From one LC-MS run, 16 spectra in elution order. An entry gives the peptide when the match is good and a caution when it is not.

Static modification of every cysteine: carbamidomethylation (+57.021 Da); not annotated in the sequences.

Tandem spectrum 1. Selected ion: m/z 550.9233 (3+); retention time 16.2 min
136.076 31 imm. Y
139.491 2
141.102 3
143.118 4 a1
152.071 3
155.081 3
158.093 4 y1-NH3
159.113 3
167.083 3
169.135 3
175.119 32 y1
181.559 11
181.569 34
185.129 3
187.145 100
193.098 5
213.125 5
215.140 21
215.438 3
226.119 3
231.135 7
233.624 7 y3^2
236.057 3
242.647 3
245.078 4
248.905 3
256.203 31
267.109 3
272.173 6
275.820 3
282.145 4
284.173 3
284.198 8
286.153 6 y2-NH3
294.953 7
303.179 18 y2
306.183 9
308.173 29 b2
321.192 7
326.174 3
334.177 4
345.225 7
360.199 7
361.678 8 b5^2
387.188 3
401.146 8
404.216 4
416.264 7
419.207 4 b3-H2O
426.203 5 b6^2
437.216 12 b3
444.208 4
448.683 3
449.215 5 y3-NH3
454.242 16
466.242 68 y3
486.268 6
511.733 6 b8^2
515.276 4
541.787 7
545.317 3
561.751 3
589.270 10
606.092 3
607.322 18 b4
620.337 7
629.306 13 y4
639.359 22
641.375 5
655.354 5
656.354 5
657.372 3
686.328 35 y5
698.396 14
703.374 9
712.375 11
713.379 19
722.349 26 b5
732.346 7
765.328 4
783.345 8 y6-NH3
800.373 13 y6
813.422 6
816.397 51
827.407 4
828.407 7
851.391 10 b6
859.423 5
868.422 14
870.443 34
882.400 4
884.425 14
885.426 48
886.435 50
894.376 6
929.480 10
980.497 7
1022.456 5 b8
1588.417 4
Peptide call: K(ac)HEK(ac)DENGYYQR (fairly high)
Chemical formula: C71H103N21O25
Calculated mass: 1649.7434 Da
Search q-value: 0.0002
Order not fixed by the main ion series: K1-H2

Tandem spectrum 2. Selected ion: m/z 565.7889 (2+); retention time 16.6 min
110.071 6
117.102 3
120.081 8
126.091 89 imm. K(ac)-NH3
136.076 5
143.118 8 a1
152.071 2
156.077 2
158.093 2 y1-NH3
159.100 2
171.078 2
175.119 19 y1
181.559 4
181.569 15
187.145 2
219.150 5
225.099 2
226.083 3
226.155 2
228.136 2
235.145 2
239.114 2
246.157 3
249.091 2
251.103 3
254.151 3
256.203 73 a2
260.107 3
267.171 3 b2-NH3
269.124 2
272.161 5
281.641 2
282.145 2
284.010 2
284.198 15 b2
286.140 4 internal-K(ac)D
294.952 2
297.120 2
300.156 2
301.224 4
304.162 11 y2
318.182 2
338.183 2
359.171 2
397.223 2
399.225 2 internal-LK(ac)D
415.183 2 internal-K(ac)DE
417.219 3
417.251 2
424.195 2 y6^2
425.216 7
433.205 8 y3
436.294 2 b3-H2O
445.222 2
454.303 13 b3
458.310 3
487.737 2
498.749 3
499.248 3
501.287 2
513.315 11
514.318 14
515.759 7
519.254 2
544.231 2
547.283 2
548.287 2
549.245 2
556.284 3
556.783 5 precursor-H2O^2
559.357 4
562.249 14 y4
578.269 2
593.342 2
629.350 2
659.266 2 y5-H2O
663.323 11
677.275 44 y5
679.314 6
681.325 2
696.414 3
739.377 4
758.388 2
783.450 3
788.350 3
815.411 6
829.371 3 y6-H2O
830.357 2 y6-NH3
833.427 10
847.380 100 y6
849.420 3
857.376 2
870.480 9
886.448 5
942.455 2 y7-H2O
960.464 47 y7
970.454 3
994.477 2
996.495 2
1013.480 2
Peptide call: K(ac)LK(ac)DEEER (fairly high)
Chemical formula: C47H79N13O19
Calculated mass: 1129.5615 Da
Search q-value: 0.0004
Order not fixed by the main ion series: none

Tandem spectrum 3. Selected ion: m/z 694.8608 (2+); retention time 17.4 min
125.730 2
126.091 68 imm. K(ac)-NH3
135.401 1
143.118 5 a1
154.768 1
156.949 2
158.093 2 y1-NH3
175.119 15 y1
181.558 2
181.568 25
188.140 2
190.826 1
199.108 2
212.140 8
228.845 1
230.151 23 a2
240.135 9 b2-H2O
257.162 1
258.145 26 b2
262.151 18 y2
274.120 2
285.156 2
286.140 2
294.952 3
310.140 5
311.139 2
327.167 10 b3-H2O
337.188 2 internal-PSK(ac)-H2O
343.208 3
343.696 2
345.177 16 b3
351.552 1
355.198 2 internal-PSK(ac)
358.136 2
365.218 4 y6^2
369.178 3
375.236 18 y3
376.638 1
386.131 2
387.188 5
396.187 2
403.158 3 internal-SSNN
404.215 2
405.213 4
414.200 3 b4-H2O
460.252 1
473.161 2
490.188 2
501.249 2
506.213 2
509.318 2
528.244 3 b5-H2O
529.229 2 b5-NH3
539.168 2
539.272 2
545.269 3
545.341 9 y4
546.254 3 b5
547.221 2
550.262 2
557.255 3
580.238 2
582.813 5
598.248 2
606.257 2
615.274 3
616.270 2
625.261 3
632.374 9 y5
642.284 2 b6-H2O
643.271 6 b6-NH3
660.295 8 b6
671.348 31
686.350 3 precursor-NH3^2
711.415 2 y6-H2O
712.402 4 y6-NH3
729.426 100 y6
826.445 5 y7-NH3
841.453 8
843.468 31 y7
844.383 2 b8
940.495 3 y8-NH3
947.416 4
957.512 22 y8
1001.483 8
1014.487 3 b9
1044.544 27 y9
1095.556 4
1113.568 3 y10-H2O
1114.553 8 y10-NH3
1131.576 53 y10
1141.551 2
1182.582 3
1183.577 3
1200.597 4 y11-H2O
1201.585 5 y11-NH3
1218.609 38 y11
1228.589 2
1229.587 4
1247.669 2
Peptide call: K(ac)SSSNNPSK(ac)LSR (fairly high)
Chemical formula: C56H97N19O22
Calculated mass: 1387.7056 Da
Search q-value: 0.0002
Order not fixed by the main ion series: none

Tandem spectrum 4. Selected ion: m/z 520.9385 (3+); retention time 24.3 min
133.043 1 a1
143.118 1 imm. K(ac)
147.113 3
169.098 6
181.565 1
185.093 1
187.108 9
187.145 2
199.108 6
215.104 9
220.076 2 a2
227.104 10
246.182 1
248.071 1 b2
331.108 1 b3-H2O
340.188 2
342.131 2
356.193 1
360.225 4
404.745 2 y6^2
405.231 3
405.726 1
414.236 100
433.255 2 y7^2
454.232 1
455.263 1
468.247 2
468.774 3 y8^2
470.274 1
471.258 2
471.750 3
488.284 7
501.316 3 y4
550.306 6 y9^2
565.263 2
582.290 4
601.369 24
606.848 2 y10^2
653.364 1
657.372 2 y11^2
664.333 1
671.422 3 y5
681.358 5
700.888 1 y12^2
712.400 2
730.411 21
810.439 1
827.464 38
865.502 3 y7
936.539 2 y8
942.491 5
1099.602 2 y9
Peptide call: CSTIYAGHK(ac)GK(ac)VR (low)

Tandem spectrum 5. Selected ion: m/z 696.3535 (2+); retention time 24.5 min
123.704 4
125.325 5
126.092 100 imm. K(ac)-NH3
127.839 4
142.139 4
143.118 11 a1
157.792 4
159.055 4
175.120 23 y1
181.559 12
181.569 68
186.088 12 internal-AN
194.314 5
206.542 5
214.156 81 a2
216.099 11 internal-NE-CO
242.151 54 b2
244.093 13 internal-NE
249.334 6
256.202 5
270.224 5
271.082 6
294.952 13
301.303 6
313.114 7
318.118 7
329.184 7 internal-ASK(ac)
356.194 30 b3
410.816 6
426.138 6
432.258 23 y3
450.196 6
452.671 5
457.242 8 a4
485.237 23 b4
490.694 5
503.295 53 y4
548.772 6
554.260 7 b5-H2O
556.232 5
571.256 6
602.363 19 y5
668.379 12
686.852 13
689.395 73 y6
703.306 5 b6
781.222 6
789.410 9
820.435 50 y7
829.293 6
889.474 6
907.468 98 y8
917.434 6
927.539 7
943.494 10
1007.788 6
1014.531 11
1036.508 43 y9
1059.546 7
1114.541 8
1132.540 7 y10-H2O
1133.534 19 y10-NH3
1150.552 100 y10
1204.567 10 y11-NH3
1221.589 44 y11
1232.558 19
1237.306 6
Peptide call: K(ac)ANESMSVASK(ac)R (fairly high)
Chemical formula: C56H98N18O21S
Calculated mass: 1390.6875 Da
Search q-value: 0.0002
Order not fixed by the main ion series: S10-K11

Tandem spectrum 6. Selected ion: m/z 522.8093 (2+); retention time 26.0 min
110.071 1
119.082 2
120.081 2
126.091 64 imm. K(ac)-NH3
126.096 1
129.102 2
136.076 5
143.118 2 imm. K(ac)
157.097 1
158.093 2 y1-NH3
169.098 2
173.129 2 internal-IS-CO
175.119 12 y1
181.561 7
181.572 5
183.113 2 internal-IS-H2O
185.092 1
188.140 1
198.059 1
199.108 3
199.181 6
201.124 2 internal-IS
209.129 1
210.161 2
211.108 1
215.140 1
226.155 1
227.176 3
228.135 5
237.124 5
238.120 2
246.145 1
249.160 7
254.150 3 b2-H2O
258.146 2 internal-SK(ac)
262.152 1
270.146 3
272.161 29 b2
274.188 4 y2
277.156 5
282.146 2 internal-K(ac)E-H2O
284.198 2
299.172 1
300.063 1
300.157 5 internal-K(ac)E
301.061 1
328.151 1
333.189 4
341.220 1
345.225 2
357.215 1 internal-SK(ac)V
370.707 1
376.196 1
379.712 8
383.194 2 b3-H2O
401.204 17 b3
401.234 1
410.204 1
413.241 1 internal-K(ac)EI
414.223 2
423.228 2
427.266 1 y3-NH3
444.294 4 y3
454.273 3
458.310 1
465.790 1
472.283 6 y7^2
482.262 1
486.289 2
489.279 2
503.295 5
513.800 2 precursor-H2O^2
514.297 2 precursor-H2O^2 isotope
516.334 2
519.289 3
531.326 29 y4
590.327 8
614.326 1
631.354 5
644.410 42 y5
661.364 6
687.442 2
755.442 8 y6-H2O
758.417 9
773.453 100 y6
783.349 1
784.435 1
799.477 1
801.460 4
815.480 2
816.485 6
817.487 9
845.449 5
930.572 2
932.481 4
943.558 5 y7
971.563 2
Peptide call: TK(ac)EISK(ac)VR (fairly high)
Chemical formula: C45H81N13O15
Calculated mass: 1043.5975 Da
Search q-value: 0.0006
Order not fixed by the main ion series: none

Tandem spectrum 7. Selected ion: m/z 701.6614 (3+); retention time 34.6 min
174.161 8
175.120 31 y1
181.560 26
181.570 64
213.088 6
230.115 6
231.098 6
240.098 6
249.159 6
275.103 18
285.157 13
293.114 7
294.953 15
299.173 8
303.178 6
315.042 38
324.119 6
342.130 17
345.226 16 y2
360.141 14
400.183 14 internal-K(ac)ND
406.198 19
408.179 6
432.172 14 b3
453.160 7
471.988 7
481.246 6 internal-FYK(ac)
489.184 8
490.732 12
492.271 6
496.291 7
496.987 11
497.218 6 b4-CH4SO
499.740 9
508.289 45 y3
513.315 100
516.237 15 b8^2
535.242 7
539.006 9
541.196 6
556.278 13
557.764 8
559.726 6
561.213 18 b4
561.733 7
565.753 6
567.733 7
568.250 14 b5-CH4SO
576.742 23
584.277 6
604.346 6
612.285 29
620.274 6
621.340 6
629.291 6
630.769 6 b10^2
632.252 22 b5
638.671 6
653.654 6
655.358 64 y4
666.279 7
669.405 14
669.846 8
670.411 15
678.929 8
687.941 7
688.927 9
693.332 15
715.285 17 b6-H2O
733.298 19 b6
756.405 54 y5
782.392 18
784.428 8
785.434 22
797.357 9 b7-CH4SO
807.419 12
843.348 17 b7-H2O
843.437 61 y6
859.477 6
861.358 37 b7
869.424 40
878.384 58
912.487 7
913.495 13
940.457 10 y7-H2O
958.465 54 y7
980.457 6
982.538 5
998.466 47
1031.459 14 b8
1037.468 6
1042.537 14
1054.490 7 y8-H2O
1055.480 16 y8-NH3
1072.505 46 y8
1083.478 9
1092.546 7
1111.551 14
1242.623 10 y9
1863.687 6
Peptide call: M(ox)FHEATQK(ac)NDSTFYK(ac)R (fairly high)
Chemical formula: C92H135N25O30S
Calculated mass: 2101.9527 Da
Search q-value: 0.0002
Order not fixed by the main ion series: M1-H3

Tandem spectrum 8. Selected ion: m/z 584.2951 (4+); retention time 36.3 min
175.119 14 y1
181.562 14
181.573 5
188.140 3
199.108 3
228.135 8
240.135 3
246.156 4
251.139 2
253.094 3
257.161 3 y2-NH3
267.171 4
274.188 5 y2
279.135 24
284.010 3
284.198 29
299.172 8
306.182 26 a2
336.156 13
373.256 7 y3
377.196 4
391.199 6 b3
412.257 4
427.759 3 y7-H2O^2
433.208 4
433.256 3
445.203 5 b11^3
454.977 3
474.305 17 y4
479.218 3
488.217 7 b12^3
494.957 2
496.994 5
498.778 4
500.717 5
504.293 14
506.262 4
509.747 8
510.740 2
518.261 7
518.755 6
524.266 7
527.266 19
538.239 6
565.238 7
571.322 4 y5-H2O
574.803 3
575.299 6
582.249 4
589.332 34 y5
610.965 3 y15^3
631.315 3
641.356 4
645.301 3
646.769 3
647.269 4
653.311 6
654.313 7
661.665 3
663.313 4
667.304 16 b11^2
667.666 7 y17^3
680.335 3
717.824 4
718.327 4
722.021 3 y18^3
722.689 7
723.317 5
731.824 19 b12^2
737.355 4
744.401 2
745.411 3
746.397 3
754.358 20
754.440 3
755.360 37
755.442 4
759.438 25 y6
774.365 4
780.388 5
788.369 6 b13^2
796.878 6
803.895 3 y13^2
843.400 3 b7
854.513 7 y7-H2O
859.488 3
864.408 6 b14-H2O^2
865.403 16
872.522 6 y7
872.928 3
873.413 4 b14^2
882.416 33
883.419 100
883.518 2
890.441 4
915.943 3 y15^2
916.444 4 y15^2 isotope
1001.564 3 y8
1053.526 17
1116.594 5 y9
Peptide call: K(ac)YGLSHDHTHDEIK(ac)DTVVR (fairly high)
Chemical formula: C101H156N30O34
Calculated mass: 2333.1400 Da
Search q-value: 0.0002
Order not fixed by the main ion series: S5-H6, H8-H10

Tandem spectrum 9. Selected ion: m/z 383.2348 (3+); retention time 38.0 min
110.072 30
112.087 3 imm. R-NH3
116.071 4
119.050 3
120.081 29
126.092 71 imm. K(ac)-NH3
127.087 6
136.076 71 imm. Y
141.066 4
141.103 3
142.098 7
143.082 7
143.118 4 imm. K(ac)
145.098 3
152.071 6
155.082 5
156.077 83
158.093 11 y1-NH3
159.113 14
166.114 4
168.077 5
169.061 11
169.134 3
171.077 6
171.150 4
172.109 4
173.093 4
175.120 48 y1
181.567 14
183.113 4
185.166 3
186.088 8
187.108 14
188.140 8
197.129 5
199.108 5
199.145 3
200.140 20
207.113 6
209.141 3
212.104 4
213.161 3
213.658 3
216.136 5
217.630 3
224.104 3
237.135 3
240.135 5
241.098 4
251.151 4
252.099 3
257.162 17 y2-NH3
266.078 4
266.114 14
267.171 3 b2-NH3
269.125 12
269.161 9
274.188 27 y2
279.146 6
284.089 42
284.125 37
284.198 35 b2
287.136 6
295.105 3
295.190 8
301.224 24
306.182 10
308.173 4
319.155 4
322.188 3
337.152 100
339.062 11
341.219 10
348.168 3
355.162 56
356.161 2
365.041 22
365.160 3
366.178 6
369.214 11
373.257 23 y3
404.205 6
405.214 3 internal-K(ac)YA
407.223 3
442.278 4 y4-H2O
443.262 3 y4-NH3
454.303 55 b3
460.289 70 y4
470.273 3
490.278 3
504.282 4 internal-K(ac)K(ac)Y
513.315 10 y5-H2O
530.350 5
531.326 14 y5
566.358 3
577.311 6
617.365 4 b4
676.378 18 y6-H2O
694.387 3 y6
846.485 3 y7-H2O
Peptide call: IK(ac)K(ac)YASVVR (fairly high)
Chemical formula: C53H90N14O14
Calculated mass: 1146.6761 Da
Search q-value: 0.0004
Order not fixed by the main ion series: I1-K2

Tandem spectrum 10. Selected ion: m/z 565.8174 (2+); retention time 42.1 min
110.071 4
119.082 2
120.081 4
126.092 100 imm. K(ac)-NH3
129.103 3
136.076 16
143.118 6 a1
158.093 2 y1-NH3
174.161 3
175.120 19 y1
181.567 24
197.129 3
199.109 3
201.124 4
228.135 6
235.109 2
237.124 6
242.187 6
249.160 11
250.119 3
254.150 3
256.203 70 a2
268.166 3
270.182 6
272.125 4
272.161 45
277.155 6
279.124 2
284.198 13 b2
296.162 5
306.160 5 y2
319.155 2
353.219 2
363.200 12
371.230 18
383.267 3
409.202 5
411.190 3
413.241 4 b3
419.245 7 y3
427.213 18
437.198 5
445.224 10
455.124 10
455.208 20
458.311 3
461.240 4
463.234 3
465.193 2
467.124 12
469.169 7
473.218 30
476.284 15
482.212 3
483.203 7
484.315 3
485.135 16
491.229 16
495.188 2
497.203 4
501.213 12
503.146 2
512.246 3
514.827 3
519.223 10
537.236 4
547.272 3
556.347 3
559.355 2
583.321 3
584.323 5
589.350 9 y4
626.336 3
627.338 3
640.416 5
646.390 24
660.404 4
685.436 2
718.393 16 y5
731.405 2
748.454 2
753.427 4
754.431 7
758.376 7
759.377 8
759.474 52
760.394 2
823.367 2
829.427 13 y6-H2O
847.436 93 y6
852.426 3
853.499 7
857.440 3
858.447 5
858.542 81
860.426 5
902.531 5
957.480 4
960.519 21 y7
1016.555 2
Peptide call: K(ac)IEEK(ac)LMR (fairly high)
Chemical formula: C49H87N13O15S
Calculated mass: 1129.6165 Da
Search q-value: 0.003
Order not fixed by the main ion series: none

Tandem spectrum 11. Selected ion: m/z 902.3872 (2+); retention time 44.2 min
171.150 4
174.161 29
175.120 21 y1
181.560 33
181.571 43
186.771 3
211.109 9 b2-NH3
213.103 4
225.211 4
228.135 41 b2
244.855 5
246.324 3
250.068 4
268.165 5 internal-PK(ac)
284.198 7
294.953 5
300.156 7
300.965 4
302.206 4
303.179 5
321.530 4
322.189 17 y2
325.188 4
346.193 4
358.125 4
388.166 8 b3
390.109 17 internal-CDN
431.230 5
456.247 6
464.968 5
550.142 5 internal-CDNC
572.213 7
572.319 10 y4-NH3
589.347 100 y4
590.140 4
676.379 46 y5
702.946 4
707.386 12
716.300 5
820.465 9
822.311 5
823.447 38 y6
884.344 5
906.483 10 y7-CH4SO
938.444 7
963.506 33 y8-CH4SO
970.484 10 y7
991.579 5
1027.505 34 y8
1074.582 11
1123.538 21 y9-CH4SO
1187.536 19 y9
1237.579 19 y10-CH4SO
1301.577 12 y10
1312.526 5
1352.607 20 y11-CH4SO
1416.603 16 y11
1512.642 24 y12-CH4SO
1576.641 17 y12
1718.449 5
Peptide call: GK(ac)CDNCGM(ox)FSPK(ac)FR (fairly high)
Chemical formula: C75H114N22O24S3
Calculated mass: 1802.7538 Da
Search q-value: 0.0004
Order not fixed by the main ion series: G1-K2, P11-K12

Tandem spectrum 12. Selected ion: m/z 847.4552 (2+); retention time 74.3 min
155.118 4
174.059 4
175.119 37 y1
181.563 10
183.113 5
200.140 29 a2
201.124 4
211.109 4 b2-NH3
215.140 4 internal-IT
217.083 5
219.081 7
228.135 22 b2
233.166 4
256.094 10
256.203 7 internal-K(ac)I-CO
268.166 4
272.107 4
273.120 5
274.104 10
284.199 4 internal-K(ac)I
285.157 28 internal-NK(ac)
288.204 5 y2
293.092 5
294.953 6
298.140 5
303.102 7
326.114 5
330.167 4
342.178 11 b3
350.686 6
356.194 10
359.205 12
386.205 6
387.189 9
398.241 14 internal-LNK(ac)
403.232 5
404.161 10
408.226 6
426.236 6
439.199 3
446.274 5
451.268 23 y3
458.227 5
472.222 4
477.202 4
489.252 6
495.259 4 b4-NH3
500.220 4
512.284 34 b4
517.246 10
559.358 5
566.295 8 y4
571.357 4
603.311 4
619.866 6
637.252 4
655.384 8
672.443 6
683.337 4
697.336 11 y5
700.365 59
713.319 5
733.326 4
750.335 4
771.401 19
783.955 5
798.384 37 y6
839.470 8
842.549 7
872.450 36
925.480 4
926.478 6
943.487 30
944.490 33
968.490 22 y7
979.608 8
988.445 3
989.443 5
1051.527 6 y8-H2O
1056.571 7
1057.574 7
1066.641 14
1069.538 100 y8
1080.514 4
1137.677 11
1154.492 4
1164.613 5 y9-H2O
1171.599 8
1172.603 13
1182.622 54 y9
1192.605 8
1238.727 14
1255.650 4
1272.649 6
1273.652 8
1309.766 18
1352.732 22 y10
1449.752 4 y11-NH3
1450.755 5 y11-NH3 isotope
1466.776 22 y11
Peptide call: NLNK(ac)ITK(ac)TMDYLR (fairly high)
Chemical formula: C74H124N20O23S
Calculated mass: 1692.8869 Da
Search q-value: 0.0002
Order not fixed by the main ion series: N1-L2

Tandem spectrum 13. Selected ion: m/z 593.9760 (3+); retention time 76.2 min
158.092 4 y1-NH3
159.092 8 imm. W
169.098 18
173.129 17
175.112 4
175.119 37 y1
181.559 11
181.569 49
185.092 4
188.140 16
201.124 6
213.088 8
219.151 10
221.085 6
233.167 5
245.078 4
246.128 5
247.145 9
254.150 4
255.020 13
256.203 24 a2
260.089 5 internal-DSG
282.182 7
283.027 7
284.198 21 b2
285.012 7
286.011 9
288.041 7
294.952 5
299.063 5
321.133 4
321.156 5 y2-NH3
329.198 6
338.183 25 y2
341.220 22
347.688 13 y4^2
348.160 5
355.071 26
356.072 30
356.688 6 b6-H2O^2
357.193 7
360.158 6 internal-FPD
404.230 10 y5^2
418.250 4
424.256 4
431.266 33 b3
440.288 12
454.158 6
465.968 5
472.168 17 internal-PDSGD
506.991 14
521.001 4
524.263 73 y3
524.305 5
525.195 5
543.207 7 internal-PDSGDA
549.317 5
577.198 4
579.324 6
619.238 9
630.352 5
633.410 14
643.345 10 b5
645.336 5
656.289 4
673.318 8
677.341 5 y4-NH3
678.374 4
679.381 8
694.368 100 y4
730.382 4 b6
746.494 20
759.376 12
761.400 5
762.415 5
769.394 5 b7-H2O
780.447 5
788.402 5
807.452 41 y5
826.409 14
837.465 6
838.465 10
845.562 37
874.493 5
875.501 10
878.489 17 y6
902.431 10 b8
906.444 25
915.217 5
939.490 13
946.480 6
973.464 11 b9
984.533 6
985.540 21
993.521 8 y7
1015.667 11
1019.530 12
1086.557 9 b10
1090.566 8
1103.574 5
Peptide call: K(ac)LFPDSGDALK(ac)WYR (fairly high)
Chemical formula: C84H122N20O23
Calculated mass: 1778.8992 Da
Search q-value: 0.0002
Order not fixed by the main ion series: K1-L2, P4-D5

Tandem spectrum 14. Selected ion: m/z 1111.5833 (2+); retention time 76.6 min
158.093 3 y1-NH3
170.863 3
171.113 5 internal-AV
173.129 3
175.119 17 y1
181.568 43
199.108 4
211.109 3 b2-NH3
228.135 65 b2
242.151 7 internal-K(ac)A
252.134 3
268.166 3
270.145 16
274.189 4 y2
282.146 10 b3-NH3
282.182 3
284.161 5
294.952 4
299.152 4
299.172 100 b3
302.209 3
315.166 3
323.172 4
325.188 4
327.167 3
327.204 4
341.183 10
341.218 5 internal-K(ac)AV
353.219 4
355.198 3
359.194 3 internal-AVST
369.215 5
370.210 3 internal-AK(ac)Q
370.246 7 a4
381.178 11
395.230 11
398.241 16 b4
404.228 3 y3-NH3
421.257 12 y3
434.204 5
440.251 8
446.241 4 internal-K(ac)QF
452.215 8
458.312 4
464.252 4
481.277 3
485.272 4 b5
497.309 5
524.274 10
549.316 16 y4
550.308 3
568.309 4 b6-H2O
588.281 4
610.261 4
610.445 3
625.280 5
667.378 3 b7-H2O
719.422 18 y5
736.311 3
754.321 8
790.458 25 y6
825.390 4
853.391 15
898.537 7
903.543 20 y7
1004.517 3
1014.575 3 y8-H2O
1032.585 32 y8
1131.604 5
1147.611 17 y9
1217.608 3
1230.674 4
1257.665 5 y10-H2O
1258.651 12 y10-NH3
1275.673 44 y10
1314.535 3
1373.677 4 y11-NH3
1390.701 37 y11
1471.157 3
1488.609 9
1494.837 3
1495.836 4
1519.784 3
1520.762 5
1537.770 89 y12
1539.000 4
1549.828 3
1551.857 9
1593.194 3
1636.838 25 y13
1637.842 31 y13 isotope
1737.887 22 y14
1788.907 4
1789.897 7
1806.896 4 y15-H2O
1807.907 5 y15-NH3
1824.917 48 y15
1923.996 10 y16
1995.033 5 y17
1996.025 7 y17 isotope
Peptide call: GK(ac)AVSTVFDQDELAK(ac)QFVR (fairly high)
Chemical formula: C99H156N26O32
Calculated mass: 2221.1379 Da
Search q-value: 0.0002
Order not fixed by the main ion series: G1-K2

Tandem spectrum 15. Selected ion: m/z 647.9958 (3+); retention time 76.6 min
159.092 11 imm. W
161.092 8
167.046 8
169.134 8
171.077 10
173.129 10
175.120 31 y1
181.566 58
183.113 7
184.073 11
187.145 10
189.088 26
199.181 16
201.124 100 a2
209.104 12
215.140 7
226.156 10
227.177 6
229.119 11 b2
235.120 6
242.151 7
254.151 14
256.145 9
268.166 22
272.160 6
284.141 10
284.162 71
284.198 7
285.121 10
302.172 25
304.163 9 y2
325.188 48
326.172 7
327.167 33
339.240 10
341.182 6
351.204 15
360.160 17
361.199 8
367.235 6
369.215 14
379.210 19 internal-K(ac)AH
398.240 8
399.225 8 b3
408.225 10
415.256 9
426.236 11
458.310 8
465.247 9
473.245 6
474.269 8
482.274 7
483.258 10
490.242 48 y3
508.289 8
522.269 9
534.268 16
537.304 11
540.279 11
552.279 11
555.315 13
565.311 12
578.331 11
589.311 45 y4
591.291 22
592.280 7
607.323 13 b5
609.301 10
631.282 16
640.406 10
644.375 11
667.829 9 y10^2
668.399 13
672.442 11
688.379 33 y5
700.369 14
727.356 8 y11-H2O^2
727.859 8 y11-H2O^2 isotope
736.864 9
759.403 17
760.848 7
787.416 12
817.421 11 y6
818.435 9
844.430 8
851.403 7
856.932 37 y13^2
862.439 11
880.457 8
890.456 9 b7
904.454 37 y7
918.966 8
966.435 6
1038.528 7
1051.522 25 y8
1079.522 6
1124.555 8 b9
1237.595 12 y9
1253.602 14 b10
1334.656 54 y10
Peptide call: DIK(ac)AHPWFSEVVWER at M+1 (high)
Chemical formula: C92H129N23O24
Calculated mass: 1939.9581 Da
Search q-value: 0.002
Order not fixed by the main ion series: D1-I2, A4-H5

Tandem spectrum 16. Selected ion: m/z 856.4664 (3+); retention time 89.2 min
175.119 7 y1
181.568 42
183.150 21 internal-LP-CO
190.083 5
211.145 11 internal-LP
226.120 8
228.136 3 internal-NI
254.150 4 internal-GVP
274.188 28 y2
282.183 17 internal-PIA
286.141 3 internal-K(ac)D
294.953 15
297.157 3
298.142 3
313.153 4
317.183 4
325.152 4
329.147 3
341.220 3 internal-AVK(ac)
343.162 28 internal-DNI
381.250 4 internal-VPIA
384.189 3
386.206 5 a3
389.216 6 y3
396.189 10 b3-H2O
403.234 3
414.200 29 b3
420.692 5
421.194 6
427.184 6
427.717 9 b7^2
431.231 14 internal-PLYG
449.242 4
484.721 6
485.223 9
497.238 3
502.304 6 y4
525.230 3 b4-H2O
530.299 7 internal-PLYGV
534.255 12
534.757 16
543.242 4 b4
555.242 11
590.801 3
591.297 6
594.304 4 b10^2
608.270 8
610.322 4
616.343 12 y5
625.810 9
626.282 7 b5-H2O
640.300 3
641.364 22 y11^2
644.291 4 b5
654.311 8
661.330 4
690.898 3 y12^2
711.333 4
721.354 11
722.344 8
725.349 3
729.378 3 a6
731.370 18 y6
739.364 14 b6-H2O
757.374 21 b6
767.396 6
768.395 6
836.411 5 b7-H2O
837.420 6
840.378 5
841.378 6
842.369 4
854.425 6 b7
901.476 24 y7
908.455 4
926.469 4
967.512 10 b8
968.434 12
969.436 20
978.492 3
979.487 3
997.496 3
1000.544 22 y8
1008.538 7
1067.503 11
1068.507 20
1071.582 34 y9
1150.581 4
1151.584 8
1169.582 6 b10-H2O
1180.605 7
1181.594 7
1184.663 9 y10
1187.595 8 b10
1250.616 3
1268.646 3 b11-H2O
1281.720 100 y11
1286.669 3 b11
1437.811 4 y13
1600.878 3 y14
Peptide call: ENK(ac)ETLPLYGVPIAVK(ac)DNIDVR (medium); (ac)-ENKETLPLYGVPIAVK(ac)DNIDVR (very low)
The fragments leave the site open.

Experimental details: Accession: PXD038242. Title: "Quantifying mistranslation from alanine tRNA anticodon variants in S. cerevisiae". The sample derives from Saccharomyces cerevisiae. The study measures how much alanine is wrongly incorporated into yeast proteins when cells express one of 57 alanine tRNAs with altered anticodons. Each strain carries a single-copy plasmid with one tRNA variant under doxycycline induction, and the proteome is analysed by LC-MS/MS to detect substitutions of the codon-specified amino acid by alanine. Experimental condition: material: cells; medium: medium lacking leucine and uracil. The peptides result from digestion with trypsin. Which instrument and fragmentation? Orbitrap Eclipse and HCD.